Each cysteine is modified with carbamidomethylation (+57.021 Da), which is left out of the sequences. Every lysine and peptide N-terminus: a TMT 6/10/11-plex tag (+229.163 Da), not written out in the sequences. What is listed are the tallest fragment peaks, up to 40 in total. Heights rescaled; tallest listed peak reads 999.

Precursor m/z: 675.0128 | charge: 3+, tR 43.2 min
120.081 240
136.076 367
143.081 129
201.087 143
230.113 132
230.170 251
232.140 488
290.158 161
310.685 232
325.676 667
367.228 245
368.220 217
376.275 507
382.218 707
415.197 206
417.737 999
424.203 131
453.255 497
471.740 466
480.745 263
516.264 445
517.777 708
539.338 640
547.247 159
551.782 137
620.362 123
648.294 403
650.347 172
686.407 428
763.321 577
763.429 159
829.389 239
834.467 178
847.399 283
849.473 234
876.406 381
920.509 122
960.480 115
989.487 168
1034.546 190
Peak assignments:
m/z 232.14: y2
m/z 547.25: y5
m/z 648.29: y6
m/z 763.32: y7
m/z 876.41: y8
m/z 989.49: y9
m/z 367.23: b1
m/z 290.16: b3^2
m/z 650.35: b4
m/z 325.68: b4^2
m/z 763.43: b5
m/z 382.22: b5^2
m/z 834.47: b6
m/z 417.74: b6^2
m/z 453.26: b7^2
m/z 1034.55: b8
m/z 517.78: b8^2
m/z 143.08: internal AA
m/z 201.09: internal AE
m/z 230.17: whole tag
Putative IDs:
1. HPDALAAELLDTAEDGR (99%)
Modified residues: only the fixed ones; Formula: C83[13C]4H140N23[15N]O31; Error: -2.7 ppm; Intensity explained: 57%; Source protein: Malto-oligosyltrehalose synthase (treY, A0ABX6NFD4); Protein positions: 798-814; Neutral mass: 2022.017 Da

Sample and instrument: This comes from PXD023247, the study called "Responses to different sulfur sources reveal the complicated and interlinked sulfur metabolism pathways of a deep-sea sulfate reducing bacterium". Source organism: Oceanidesulfovibrio marinus. The sample: run type: fraction series; strain: CS1; material: cells. The digesting enzyme was trypsin. The instrument was Q Exactive Plus, and the fragmentation method was HCD.